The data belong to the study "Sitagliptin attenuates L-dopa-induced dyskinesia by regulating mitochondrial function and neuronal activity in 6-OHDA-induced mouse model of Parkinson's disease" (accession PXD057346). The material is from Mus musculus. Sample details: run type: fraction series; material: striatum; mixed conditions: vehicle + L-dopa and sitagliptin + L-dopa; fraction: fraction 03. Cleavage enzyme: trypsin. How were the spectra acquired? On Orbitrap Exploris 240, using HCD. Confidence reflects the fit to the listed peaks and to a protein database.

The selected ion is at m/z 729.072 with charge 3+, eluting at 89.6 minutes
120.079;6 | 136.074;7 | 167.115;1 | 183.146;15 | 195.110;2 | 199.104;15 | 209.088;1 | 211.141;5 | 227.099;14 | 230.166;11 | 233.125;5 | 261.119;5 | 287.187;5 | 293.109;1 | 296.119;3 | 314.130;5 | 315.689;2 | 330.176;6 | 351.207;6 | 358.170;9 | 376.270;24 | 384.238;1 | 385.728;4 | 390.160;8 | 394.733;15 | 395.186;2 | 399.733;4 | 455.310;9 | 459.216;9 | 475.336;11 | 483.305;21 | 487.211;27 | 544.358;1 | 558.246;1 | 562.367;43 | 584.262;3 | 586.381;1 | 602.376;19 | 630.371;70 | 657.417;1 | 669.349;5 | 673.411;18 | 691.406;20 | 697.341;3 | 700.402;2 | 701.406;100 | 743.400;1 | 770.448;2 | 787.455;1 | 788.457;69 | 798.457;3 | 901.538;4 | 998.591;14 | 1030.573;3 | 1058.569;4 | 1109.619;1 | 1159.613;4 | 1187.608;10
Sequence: [+229.1629]-GPVFAPPYEPLPESVK[+229.1629] [99%]
Molecular formula: C99[13C]8H163N19[15N]2O27 | Bond coverage: 14 of 15 | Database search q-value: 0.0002 | Neutral mass: 2184.194 Da | Stretches of unproven order: P7-Y8
Fragment matches: 120.079: imm. F, 136.074: imm. Y, 167.115: int PP-28, 183.146: int PL-28, 195.110: int PP, 199.104: int EP-28, 209.088: int EP-18, 211.141: int PL, 227.099: int EP, 230.166: whole tag, 233.125: int PY-28, 261.119: int PY, 287.187: b1, 293.109: int YE, 296.119: int PES-18, 314.130: int PES, 358.170: int PPY, 376.270: y1, 384.238: b2, 385.728: y5-18(2+), 390.160: int PYE, 394.733: y5(2+), 455.310: a3, 475.336: y2, 483.305: b3, 487.211: int PPYE, 544.358: y3-18, 562.367: y3, 584.262: int PPYEP, 602.376: a4, 630.371: b4, 673.411: a5, 691.406: y4, 697.341: int PPYEPL, 701.406: b5, 770.448: y5-18, 788.457: y5, 798.457: b6, 901.538: y6, 998.591: y7, 1030.573: a8, 1058.569: b8, 1109.619: y8-18, 1159.613: a9, 1187.608: b9